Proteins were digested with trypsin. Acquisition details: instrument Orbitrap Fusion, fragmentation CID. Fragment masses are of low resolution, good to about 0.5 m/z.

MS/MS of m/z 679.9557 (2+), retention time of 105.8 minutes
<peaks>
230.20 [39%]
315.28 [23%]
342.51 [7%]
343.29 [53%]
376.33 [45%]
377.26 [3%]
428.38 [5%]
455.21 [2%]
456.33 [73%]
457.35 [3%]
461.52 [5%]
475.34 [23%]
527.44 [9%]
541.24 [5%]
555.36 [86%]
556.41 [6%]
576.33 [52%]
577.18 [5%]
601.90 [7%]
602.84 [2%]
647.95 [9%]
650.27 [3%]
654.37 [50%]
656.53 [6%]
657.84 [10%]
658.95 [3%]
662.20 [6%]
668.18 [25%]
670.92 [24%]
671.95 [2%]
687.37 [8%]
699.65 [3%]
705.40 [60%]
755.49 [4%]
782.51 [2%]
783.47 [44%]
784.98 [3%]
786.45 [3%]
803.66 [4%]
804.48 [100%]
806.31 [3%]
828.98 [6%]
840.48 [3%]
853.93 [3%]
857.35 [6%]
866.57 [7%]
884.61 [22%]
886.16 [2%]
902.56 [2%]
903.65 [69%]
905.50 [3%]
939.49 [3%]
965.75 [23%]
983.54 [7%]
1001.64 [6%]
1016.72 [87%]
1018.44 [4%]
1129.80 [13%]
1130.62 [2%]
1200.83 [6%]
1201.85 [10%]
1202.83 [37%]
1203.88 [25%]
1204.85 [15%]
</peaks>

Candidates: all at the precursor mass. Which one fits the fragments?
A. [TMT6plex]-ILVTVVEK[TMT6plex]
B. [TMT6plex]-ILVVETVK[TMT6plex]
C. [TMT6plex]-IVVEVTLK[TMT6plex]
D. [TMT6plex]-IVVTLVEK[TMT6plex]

The answer is B. b and y ions that find a matching peak: 10 for A, 14 for B, 6 for C and 6 for D.

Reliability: near certain
Interpreted peaks: 315.28 (a1); 343.29 (b1); 376.33 (y1); 377.26 (y1 iso1); 428.38 (a2); 456.33 (b2); 475.34 (y2); 527.44 (a3); 555.36 (b3); 556.41 (b3 iso1); 576.33 (y3); 577.18 (y3 iso1); 654.37 (b4); 670.92 (parent-H2O^2); 687.37 (y4-H2O); 705.40 (y4); 755.49 (a5); 783.47 (b5); 786.45 (y5-H2O); 804.48 (y5); 866.57 (b6-H2O); 884.61 (b6); 903.65 (y6); 965.75 (b7-H2O); 983.54 (b7); 1016.72 (y7)